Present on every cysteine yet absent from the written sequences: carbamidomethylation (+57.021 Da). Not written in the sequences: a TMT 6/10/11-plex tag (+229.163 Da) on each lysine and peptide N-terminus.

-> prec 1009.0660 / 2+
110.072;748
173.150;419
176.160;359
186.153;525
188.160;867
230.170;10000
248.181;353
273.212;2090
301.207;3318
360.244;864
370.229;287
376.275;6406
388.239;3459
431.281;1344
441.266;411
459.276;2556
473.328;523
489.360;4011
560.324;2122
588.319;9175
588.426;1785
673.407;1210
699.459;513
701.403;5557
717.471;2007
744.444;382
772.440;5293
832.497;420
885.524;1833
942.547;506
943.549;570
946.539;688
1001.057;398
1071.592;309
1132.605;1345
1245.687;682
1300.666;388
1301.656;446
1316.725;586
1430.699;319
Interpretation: ASAELALGENN(+0.98)EVLK (confidence 99%)
Calculated mass: 2016.1145 Da; Mass error: +1.5 ppm; Matched intensity: 93%; Bond coverage: 14 of 14; Taxon: Mus musculus; Order taken from the database: none
Annotated peaks:
110.072;748 (unassigned)
173.150;419 (unassigned)
176.160;359 (unassigned)
186.153;525 (unassigned)
188.160;867 (unassigned)
230.170;10000 (tag ion)
248.181;353 (unassigned)
273.212;2090 (a(1))
301.207;3318 (b(1))
360.244;864 (a(2))
370.229;287 (b(2)-H2O)
376.275;6406 (y(1))
388.239;3459 (b(2))
431.281;1344 (a(3))
441.266;411 (b(3)-H2O)
459.276;2556 (b(3))
473.328;523 (unassigned)
489.360;4011 (y(2))
560.324;2122 (a(4))
588.319;9175 (b(4))
588.426;1785 (y(3))
673.407;1210 (a(5))
699.459;513 (y(4)-H2O)
701.403;5557 (b(5))
717.471;2007 (y(4))
744.444;382 (a(6))
772.440;5293 (b(6))
832.497;420 (y(5))
885.524;1833 (b(7))
942.547;506 (b(8))
943.549;570 (b(8) isotope)
946.539;688 (y(6))
1001.057;398 (unassigned)
1071.592;309 (b(9))
1132.605;1345 (y(8))
1245.687;682 (y(9))
1300.666;388 (b(11))
1301.656;446 (unassigned)
1316.725;586 (y(10))
1430.699;319 (unassigned)

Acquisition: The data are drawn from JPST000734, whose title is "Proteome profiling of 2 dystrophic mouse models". The sample under study is from Mus musculus. Sample details: strain: C57BL/6 background; material: tibialis anterior muscle; health: mixed: healthy and Duchenne muscular dystrophy models; time: 80 weeks of age; multiplexed genotypes: wild type, mdx, mdx52 (3 mice each); fraction: IEF fraction 21. enzyme=trypsin. Fragmentation was carried out by HCD, with Q Exactive as the instrument.